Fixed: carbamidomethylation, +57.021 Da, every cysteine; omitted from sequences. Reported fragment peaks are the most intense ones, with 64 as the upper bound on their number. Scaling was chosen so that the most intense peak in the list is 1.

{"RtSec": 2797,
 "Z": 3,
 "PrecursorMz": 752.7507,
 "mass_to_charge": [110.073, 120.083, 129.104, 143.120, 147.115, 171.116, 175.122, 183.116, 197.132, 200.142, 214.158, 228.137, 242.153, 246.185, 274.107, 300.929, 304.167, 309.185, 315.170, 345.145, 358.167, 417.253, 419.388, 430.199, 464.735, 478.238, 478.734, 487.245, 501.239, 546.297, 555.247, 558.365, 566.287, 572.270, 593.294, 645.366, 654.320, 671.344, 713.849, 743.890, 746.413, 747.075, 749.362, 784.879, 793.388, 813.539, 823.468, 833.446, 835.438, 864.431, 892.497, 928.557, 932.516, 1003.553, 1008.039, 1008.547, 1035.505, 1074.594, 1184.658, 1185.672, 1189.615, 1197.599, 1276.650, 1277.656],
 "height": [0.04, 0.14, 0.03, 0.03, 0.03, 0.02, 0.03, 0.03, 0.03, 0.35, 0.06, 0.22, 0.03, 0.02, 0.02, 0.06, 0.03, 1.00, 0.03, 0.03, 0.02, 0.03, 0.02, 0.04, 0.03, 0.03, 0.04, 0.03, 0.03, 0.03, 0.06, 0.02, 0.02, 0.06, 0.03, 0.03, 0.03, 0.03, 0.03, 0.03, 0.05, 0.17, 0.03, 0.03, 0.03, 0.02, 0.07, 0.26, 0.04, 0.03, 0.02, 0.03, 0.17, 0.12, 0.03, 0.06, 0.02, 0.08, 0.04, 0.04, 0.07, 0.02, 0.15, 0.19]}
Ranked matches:
  QITMHPGAHVGAGADAAIAQIVK - 90%
PTMs: none; Molecular formula: C98H162N30O29S; Calculated mass: 2255.1845 Da; Intensity explained: 20%; Bond coverage: 11 of 22; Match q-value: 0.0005; From protein: Probable endonuclease 4 (nfo, A0AAW9K0E1); Position in protein: 106-128; Taxon: Carnobacterium maltaromaticum
Assigned peaks: parent-NH3+++ = 747.075, y18++ = 823.468, y21++ 13C = 1008.547, a2 = 214.158, y16++ = 746.413, b9-NH3++ = 478.734, y13 = 1184.658, imm H = 110.073, b17++ = 793.388, y21++ = 1008.039, y1 = 147.115, y9 = 928.557, b5-H2O = 593.294, b15-NH3++ = 713.849, y1-H2O = 129.104, b17-NH3++ = 784.879, b9-H2O++ = 478.238, b16-NH3++ = 749.362, b2 = 242.153, b9++ = 487.245, y2 = 246.185, y5 = 558.365, y8 = 813.539
Probably mixed in: NLSDAAVSTVEIER, charge 2, m/z 752.40; its peaks: y1 = 175.122, b2 = 228.137, y2 = 304.167, b3 = 315.170, y3 = 417.253, b4 = 430.199, b5 = 501.239, y4 = 546.297, b6 = 572.270, y5 = 645.366, b7 = 671.344, y7 = 833.446, y8 = 932.516, y9 = 1003.553, y10 = 1074.594, y11 = 1189.615, y12 = 1276.650

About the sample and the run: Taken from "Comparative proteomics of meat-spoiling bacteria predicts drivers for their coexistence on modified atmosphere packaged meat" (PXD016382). Conditions of this sample: material: bacterial cells; medium: meat simulation medium; time: exponential growth phase. The peptides come from proteins digested with trypsin. For these measurements the instrument was Q Exactive HF-X and fragmentation was done by HCD.